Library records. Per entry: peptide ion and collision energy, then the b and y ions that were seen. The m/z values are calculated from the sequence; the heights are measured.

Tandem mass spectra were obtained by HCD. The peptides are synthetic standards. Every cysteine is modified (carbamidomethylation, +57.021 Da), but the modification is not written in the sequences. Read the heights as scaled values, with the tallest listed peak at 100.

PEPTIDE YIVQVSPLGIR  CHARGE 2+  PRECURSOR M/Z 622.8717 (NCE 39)
175.119 27 y1
277.155 76 b2
278.184 6 y5²⁺
288.203 3 y2
321.700 1 y6²⁺
345.224 10 y3
376.223 8 b3
458.309 5 y4
504.282 3 b4
555.361 41 y5
603.350 1 b5
642.393 96 y6
741.462 100 y7
869.520 77 y8
968.589 92 y9
1081.673 4 y10

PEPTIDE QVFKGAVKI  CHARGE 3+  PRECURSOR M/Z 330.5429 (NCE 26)
132.102 41 y1
215.655 9 y4²⁺
228.134 12 b2
244.166 3 y5²⁺
260.197 72 y2
308.213 58 y6²⁺
359.265 38 y3
365.716 3 b7²⁺
375.203 3 b3
381.747 76 y7²⁺
429.763 88 b8²⁺
431.281 11 y8²⁺
487.324 100 y5
503.298 25 b4
615.419 22 y6
730.425 3 b7
762.487 5 y7

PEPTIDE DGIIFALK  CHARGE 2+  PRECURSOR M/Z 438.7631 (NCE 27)
147.113 12 y1
173.056 11 b2
260.197 13 y2
286.140 20 b3
296.197 5 y5²⁺
331.234 16 y3
352.739 4 y6²⁺
399.224 3 b4
478.302 62 y4
546.292 1 b5
591.386 100 y5
617.329 1 b6
704.471 16 y6
730.413 1 b7
761.492 12 y7

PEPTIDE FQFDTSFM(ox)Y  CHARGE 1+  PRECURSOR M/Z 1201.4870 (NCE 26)
276.134 89 b2
329.117 100 y2
423.203 26 b3
476.185 79 y3
538.230 43 b4
563.217 38 y4
639.277 69 b5
664.265 70 y5
726.309 59 b6
779.292 24 y6
873.378 67 b7
926.360 65 y7
1020.413 54 b8
1054.419 4 y8

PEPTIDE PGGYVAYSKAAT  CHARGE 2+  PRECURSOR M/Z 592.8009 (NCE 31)
120.066 14 y1
155.081 36 b2
191.103 8 y2
212.103 64 b3
262.140 2 y3
375.166 100 b4
390.235 20 y4
462.235 2 b9²⁺
474.235 45 b5
477.267 29 y5
497.753 22 b10²⁺
533.272 16 b11²⁺
545.272 38 b6
640.330 23 y6
708.335 19 b7
711.367 40 y7
795.367 9 b8
810.436 18 y8
923.462 7 b9
973.499 3 y9
994.499 5 b10
1030.520 7 y10
1065.536 3 b11
1087.542 16 y11

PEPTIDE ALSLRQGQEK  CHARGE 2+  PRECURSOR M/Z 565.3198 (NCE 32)
147.113 51 y1
185.128 51 b2
272.160 21 b3
276.155 26 y2
373.201 3 y6²⁺
404.214 2 y3
427.746 3 b8²⁺
429.743 6 y7²⁺
461.235 13 y4
473.259 82 y8²⁺
492.267 4 b9²⁺
529.801 48 y9²⁺
541.346 23 b5
589.294 11 y5
669.404 10 b6
726.426 15 b7
745.395 21 y6
854.484 54 b8
858.479 17 y7
945.511 100 y8
983.527 56 b9
1058.595 5 y9